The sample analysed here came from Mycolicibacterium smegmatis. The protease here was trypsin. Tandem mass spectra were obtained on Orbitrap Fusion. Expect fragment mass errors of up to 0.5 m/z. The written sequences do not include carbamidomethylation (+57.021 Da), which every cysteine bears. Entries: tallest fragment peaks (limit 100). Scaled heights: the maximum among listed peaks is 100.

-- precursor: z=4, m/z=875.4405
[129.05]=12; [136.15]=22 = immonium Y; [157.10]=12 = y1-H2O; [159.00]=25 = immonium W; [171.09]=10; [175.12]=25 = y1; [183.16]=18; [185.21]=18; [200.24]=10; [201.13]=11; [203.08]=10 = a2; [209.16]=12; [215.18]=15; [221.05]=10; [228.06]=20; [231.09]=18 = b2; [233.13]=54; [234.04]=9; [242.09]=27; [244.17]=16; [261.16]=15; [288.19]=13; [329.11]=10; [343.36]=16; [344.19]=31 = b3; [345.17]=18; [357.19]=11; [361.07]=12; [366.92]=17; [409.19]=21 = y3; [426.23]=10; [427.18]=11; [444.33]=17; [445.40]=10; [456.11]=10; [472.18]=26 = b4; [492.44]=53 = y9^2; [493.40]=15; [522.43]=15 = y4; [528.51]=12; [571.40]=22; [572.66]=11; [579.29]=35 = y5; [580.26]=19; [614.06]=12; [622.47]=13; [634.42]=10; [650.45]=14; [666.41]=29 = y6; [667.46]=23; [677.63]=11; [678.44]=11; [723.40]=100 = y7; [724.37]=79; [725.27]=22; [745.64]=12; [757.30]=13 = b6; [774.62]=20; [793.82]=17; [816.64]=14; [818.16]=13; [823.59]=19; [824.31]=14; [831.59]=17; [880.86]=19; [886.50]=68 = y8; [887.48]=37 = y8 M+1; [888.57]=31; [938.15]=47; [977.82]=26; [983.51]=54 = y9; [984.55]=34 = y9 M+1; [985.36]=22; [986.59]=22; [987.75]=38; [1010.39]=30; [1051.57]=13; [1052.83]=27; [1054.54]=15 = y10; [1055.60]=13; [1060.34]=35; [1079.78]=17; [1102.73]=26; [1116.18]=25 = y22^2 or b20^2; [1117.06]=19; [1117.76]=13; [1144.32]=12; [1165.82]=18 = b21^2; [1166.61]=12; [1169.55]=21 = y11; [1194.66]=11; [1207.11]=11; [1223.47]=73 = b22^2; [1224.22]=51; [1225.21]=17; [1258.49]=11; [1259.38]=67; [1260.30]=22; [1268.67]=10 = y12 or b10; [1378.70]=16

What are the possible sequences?
1) DDLQVWQNRLDELGIAHGGIVDAPYGSGLSFR, probability 99%

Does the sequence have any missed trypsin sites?
1 (after R9).